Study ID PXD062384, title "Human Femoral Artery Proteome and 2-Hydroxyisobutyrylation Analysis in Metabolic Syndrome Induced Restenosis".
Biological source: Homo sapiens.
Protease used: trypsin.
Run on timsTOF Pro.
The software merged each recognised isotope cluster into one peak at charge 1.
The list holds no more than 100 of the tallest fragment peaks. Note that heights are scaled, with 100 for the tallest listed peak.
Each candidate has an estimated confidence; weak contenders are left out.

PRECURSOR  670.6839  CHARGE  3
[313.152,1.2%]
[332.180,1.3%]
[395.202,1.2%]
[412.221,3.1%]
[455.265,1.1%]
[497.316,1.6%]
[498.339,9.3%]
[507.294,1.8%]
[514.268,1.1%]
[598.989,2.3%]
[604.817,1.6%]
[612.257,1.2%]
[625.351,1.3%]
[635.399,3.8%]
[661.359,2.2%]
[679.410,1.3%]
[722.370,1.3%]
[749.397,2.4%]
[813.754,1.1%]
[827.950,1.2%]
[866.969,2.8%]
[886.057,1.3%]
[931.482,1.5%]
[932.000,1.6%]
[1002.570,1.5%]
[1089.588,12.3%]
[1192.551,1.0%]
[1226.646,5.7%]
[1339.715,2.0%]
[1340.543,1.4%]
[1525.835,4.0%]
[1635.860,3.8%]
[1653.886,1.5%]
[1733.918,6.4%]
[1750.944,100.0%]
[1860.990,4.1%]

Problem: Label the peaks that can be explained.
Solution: 498.339 = y4, 635.399 = y5, 1002.570 = y8, 1089.588 = y9, 1226.646 = y10, 1339.715 = y11, 1525.835 = y13, 1653.886 = y14, 1750.944 = y15, 604.817 = y10-H2O++, 661.359 = y11-H2O++, 1635.860 = y14-H2O, 1733.918 = y15-NH3, 866.969 = y15-H2O++, 1860.990 = y16-H2O, 931.482 = y16-NH3++, 313.152 = internal PQS, 395.202 = internal LHSG, 412.221 = internal PQSV

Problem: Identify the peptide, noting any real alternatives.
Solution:
1) MQPQSVLHSGYFHPLLR (confident, 99%)

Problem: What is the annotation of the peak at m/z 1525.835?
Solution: Peak at m/z 1525.835, assigned y13: the last 13 residues (SVLHSGYFHPLLR), charge 1+.